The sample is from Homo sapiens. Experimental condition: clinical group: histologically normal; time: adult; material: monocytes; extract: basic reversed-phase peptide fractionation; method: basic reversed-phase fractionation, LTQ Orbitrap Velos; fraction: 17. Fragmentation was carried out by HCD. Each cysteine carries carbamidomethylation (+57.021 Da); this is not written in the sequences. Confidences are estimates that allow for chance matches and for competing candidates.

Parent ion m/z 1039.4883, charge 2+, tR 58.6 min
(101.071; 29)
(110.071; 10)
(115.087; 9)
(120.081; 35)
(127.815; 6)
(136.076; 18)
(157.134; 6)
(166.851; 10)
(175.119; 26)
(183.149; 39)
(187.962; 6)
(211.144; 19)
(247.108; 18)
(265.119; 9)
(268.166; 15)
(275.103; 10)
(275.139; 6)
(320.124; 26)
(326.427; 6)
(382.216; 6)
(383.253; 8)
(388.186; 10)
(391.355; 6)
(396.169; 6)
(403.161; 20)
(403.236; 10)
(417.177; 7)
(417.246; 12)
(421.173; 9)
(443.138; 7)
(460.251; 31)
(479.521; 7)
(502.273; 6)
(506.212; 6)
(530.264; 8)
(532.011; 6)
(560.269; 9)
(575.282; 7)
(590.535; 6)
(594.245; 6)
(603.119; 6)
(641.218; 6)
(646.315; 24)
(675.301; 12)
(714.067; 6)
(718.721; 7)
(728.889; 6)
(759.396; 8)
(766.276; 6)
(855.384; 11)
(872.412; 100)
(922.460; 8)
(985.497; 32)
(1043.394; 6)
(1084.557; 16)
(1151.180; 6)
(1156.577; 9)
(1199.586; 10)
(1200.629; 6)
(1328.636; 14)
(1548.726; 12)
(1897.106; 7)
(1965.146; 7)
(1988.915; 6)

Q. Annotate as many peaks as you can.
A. 120.081: imm(F), 136.076: imm(Y), 183.149: int. PL-CO, 211.144: int. PL, 268.166: int. PLG, 320.124: b(3), 417.177: b(4), 460.251: y(4), 530.264: b(5), 560.269: int. PLGYE, 575.282: y(5), 646.315: y(6), 675.301: int. PLGYED, 855.384: y(8)-NH3, 872.412: y(8), 985.497: y(9), 1084.557: y(10), 1199.586: y(11), 1328.636: y(12), 1548.726: y(14)

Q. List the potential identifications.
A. FGDPLGYEDVIPEADREGV
Probability correct: 0.99
Next best: none found

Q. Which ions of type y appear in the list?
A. y4, y5, y6, y8, y9, y10, y11, y12 and y14.

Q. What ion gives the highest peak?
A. At m/z 872.412 the ion is y(8), which denotes the last 8 residues (PEADREGV), charge 1+.